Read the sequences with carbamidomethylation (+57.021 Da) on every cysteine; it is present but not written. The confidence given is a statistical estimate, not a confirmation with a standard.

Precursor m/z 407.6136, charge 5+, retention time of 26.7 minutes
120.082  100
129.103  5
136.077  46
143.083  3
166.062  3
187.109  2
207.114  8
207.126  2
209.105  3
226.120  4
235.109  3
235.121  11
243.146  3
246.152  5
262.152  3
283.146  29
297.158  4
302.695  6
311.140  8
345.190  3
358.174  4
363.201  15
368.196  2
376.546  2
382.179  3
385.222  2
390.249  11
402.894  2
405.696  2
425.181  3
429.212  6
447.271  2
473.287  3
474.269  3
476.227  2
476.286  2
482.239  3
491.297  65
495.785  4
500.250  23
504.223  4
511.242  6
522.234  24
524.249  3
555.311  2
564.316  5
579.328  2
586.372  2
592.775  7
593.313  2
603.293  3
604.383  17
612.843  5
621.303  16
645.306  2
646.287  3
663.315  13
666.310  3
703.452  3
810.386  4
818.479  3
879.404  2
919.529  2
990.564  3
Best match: FYAANKDPHATDVITSRK, 99%
Modifications: none
Formula: C90H140N26O28
Bonds covered: 11 of 17
Protein match: La-related protein 1-like (LOC113508673, A0A7E5X2W4)
Location: 956-973
Species: Trichoplusia ni
Precursor neutral mass: 2033.032 Da
Assigned peaks:
  120.082 immonium F
  129.103 y1-H2O
  136.077 immonium Y
  143.083 int AA
  207.114 int YA-CO
  207.126 int PH-CO
  209.105 int HA
  235.109 int YA
  235.121 int PH
  243.146 int NK
  246.152 y4^2
  283.146 a2
  302.695 y5^2
  311.140 b2
  345.190 int TSR
  358.174 int NKD
  376.546 y10^3
  382.179 b3
  385.222 int AANK
  390.249 y3
  405.696 b7^2
  425.181 int HATD
  429.212 int ANKD
  473.287 y4-H2O
  474.269 y4-NH3
  491.297 y4
  495.785 y9^2
  522.234 int PHATD
  555.311 y10-H2O^2
  564.316 y10^2
  586.372 y5-H2O
  604.383 y5
  612.843 y11^2
  621.303 int PHATDV
  666.310 b12^2
  703.452 y6
  810.386 b7
  818.479 y7
  919.529 y8
  990.564 y9

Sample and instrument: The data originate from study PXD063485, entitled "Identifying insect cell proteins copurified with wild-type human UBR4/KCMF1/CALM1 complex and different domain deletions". The sample was sourced from Trichoplusia ni. Experimental condition: strain: High Five cells; material: purified recombinant human UBR4/KCMF1/CALM1 complex with copurified insect proteins; extract: HisTrap affinity and size-exclusion purification. The protease here was trypsin. Precursors were fragmented using HCD; instrument: Orbitrap Exploris 480.